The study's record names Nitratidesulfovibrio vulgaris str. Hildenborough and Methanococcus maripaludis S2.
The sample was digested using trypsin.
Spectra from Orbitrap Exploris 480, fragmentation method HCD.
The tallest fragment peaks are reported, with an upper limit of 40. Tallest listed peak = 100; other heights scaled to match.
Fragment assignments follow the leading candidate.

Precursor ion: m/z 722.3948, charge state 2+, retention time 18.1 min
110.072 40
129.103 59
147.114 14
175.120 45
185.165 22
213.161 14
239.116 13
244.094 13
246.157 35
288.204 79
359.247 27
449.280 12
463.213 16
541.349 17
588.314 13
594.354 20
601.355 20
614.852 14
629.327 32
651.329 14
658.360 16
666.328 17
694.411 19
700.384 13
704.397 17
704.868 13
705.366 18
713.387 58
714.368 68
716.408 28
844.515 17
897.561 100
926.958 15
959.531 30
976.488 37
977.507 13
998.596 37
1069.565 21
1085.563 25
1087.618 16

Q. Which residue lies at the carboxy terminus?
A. Arginine, symbol R.

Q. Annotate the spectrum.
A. {"y1": 175.120, "y2": 288.204, "y3": 359.247, "y8++": 449.280, "y11++": 614.852, "y12++": 658.360, "precursor-H2O++": 713.387, "y8": 897.561, "y9": 998.596, "b11": 1085.563}

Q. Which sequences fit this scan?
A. AGSTETPKVVDALR (0.99)

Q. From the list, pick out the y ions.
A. y1, y2, y3, y8, y9, y11 and y12.

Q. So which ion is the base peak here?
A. m/z 897.561: y8, the last 8 residues (PKVVDALR), charge 1+.

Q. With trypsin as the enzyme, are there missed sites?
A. Cleavage did not occur after K8; the total is 1.